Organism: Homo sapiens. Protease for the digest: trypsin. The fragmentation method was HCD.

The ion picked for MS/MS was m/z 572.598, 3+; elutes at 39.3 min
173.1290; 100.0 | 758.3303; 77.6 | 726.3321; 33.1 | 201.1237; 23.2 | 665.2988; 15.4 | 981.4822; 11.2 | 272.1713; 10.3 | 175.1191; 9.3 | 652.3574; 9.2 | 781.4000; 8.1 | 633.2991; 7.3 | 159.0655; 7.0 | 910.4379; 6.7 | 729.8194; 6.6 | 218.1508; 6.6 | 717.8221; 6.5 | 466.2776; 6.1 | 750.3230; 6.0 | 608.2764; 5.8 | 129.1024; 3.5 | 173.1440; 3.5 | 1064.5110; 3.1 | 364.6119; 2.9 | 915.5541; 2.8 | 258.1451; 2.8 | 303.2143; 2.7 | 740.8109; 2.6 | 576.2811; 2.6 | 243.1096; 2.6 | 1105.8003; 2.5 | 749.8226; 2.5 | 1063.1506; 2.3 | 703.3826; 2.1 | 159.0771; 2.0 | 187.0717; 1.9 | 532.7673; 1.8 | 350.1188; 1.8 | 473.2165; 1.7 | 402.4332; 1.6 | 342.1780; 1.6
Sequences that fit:
#1 SLGENSM[+15.9949]AEEWYKR (confidence 99%)
Molecular formula: C73H110N20O26S
Calculated mass: 1714.7621 Da
Share of listed intensity explained: 83%
Bond coverage: 11 of 13
From protein: Protein O-mannosyl-transferase TMTC1 (TMTC1, Q8IUR5)
Position in protein: 662-675
Species: Homo sapiens
Stretches of unproven order: S1-L2, S6-M7
Fragment matches:
173.1290; 100.0 a2 | 758.3303; 77.6 y12^2 | 726.3321; 33.1 y12-CH4SO^2 | 201.1237; 23.2 b2 | 665.2988; 15.4 y10^2 | 981.4822; 11.2 y7 | 272.1713; 10.3 unassigned | 175.1191; 9.3 y1 | 652.3574; 9.2 y4 | 781.4000; 8.1 y5 | 633.2991; 7.3 y10-CH4SO^2 | 159.0655; 7.0 unassigned | 910.4379; 6.7 y6 | 729.8194; 6.6 y11^2 | 218.1508; 6.6 unassigned | 717.8221; 6.5 unassigned | 466.2776; 6.1 y3 | 750.3230; 6.0 unassigned | 608.2764; 5.8 y9^2 | 129.1024; 3.5 unassigned | 173.1440; 3.5 unassigned | 1064.5110; 3.1 y8-CH4SO | 364.6119; 2.9 unassigned | 915.5541; 2.8 unassigned | 258.1451; 2.8 b3 | 303.2143; 2.7 y2 | 740.8109; 2.6 unassigned | 576.2811; 2.6 y9-CH4SO^2 | 243.1096; 2.6 unassigned | 1105.8003; 2.5 unassigned | 749.8226; 2.5 y12-NH3^2 | 1063.1506; 2.3 unassigned | 703.3826; 2.1 unassigned | 159.0771; 2.0 GE-CO internal | 187.0717; 1.9 GE internal | 532.7673; 1.8 unassigned | 350.1188; 1.8 unassigned | 473.2165; 1.7 unassigned | 402.4332; 1.6 unassigned | 342.1780; 1.6 unassigned